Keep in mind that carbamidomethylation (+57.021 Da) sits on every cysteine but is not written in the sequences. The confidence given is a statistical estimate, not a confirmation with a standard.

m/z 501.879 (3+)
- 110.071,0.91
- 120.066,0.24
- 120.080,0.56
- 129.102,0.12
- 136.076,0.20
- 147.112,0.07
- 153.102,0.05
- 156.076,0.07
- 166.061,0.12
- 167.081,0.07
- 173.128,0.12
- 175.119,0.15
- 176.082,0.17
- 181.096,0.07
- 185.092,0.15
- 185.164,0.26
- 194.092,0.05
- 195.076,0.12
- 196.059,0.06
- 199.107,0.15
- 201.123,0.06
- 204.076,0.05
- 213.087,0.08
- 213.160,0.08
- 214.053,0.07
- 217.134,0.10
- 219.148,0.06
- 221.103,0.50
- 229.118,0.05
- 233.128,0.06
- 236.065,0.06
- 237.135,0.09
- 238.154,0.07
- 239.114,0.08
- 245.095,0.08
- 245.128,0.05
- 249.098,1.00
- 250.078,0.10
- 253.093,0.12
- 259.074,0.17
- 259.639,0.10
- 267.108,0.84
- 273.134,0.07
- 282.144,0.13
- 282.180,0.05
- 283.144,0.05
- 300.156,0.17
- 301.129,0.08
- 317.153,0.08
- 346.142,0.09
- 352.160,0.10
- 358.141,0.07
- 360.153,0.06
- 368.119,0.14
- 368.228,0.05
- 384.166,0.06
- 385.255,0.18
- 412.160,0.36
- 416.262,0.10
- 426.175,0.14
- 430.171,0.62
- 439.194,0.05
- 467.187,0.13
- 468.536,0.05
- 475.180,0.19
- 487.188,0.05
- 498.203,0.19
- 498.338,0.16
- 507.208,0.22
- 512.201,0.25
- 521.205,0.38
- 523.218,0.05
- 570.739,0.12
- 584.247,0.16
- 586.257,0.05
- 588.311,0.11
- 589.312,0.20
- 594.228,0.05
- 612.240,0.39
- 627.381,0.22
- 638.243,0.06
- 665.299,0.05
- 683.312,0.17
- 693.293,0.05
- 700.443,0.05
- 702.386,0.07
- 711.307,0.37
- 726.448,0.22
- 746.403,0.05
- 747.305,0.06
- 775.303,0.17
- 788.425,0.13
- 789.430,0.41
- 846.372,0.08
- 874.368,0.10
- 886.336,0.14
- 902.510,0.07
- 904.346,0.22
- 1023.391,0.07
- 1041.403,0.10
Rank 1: EHYPFDDHVPM[Oxidation]T (99%)
Intensity explained: 49%
Bond coverage: 6 of 11
Organism: Mytilus edulis
Labelled peaks: 110.07: imm H | 120.07: y(1) | 120.08: imm F | 136.08: imm Y | 239.11: a(2) | 249.10: b(2)-H2O | 267.11: b(2) | 300.16: y(3)-CH4SO | 346.14: y(3)-H2O | 352.16: internal DHV | 360.15: internal PFD | 368.12: internal DDH | 412.16: b(3)-H2O | 430.17: b(3) | 467.19: internal DDHV | 475.18: internal PFDD | 512.20: b(8)-H2O^2 | 521.21: b(8)^2 | 523.22: internal YPFD | 570.74: b(9)^2 | 612.24: internal PFDDH | 711.31: internal PFDDHV | 886.34: b(7)-H2O | 904.35: b(7) | 1023.39: b(8)-H2O | 1041.40: b(8)

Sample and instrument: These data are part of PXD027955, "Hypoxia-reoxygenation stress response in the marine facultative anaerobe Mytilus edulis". In terms of species, the sample is from Mytilus edulis. Conditions of this sample: material: digestive gland mitochondria; extract: phosphoprotein enrichment; treatment: normoxic control. Enzyme: trypsin. Instrument = Q Exactive.